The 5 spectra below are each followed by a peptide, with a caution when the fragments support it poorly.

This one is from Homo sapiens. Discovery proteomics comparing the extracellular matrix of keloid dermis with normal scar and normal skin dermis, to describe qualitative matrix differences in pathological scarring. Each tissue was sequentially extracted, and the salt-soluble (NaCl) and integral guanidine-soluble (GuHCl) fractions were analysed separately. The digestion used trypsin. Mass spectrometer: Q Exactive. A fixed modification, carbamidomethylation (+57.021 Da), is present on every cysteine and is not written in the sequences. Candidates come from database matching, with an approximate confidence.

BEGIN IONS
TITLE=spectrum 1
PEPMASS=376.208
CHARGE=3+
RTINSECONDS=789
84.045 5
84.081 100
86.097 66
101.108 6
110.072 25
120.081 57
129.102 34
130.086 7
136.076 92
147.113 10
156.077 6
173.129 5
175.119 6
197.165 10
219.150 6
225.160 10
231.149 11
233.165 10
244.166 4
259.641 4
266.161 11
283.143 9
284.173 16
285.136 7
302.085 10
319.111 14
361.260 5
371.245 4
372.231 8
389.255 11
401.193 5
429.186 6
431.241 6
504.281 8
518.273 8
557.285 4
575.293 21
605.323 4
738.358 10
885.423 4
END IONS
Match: KIFYGSFHK
Confidence: 0.99
Modified residues: none
Theoretical neutral mass: 1125.5971 Da
Protein match: Collagen alpha-1(XIV) chain (COL14A1, Q05707)
Species: Homo sapiens
Measured neutral mass: 1125.602 Da
Peak assignments:
mz,ion
147.113,y1+
284.173,y2+
431.241,y3+
518.273,y4+
259.641,y4++
575.293,y5+
738.358,y6+
885.423,y7+
389.255,b3+
129.102,y1-H2O+
130.086,y1-NH3+
266.161,y2-H2O+
557.285,y5-H2O+
225.160,b2-NH3+
371.245,b3-H2O+
372.231,b3-NH3+
101.108,a1+
361.260,a3+
285.136,internal FH
429.186,internal GSFH
84.081,imm K-NH3
86.097,imm L/I
110.072,imm H
120.081,imm F
136.076,imm Y

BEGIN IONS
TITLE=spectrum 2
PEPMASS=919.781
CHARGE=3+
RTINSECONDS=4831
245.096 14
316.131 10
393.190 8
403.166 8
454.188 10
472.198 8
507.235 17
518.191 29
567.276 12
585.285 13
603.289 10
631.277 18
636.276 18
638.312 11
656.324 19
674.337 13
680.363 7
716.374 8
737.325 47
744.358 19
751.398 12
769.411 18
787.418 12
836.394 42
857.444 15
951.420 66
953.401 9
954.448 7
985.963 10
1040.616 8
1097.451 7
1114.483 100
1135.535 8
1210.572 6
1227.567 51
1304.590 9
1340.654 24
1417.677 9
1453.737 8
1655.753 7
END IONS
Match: GTETTLALPM[+15.9949]ASDLLLYDVTENSMR
Confidence: 0.99
Modified residues: oxidation on M10
Theoretical neutral mass: 2756.3248 Da
Protein match: Collagen alpha-1(XIV) chain (COL14A1, Q05707)
Species: Homo sapiens
Measured neutral mass: 2756.321 Da
Peak assignments:
mz,ion
393.190,y3+
507.235,y4+
636.276,y5+
737.325,y6+
836.394,y7+
951.420,y8+
1114.483,y9+
1227.567,y10+
1340.654,y11+
1453.737,y12+
985.963,y17++
674.337,b7+
787.418,b8+
1304.590,b13+
1417.677,b14+
1097.451,y9-NH3+
472.198,b5-H2O+
585.285,b6-H2O+
656.324,b7-H2O+
769.411,b8-H2O+
245.096,internal PM[+15.9949]
316.131,internal PM[+15.9949]A
403.166,internal PM[+15.9949]AS
518.191,internal PM[+15.9949]ASD
631.277,internal PM[+15.9949]ASDL

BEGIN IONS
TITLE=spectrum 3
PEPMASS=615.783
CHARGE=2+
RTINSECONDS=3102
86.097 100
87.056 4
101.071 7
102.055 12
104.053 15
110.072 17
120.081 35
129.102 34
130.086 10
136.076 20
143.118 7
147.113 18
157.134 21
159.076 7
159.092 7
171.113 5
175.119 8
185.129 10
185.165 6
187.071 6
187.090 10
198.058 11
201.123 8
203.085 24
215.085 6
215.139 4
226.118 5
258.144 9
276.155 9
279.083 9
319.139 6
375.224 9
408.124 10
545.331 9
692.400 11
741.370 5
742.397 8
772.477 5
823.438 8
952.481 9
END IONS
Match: M[+15.9949]MEMFGLVEK
Confidence: 0.55
Could also be: MM[+15.9949]EMFGLVEK [0.40]
Localization is not certain.
Protein match: Collagen alpha-1(XIV) chain (COL14A1, Q05707)
Species: Homo sapiens
Measured neutral mass: 1229.551 Da
Peak assignments, assuming the first:
mz,ion
147.113,y1+
276.155,y2+
375.224,y3+
545.331,y5+
692.400,y6+
823.438,y7+
952.481,y8+
279.083,b2+
408.124,b3+
129.102,y1-H2O+
130.086,y1-NH3+
258.144,y2-H2O+
215.085,b2-CH4SO+
143.118,internal GL-CO
171.113,internal GL
86.097,imm L/I
102.055,imm E
104.053,imm M
120.081,imm F

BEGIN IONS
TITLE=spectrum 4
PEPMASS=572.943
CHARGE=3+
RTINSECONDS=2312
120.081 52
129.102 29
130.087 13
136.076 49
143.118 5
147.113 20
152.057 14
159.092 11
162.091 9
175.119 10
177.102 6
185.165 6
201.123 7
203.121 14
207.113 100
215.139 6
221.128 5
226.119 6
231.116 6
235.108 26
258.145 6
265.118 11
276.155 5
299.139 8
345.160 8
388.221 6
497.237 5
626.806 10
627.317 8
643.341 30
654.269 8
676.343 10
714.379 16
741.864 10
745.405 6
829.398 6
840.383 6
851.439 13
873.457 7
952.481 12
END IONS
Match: SFMVNWTHAPGNVEK
Confidence: 0.99
Modified residues: none
Theoretical neutral mass: 1715.8090 Da
Protein match: Collagen alpha-1(XIV) chain (COL14A1, Q05707)
Species: Homo sapiens
Measured neutral mass: 1715.807 Da
Peak assignments:
mz,ion
147.113,y1+
276.155,y2+
643.341,y6+
714.379,y7+
851.439,y8+
952.481,y9+
626.806,y11++
676.343,y12++
741.864,y13++
235.108,b2+
129.102,y1-H2O+
130.087,y1-NH3+
258.145,y2-H2O+
207.113,a2+
203.121,internal MV-CO
226.119,internal APG
231.116,internal MV
345.160,internal MVN
497.237,internal PGNVE
120.081,imm F
159.092,imm W

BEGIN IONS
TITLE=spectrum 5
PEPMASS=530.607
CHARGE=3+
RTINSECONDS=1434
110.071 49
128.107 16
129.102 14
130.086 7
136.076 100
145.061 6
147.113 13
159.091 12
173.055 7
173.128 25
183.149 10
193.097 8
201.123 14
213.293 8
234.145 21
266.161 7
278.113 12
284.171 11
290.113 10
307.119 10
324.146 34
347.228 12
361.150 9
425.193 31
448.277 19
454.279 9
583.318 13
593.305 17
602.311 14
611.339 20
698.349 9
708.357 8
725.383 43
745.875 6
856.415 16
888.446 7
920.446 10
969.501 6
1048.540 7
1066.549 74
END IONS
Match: VTWHPLSADEGLHK
Confidence: 0.99
Modified residues: none
Theoretical neutral mass: 1588.7998 Da
Protein match: Collagen alpha-1(XIV) chain (COL14A1, Q05707)
Species: Homo sapiens
Measured neutral mass: 1588.799 Da
Peak assignments:
mz,ion
147.113,y1+
284.171,y2+
454.279,y4+
583.318,y5+
698.349,y6+
856.415,y8+
969.501,y9+
1066.549,y10+
602.311,y11++
745.875,y13++
201.123,b2+
129.102,y1-H2O+
130.086,y1-NH3+
266.161,y2-H2O+
1048.540,y10-H2O+
593.305,y11-H2O++
173.128,a2+
324.146,internal WH
425.193,internal TWH
110.071,imm H
159.091,imm W
Another precursor seems to contribute: DGYNYTLSK, 2+, precursor 530.75. Ions: b2+ 173.055, y2+ 234.145, y3+ 347.228, y4+ 448.277, y5+ 611.339, y6+ 725.383, y7+ 888.446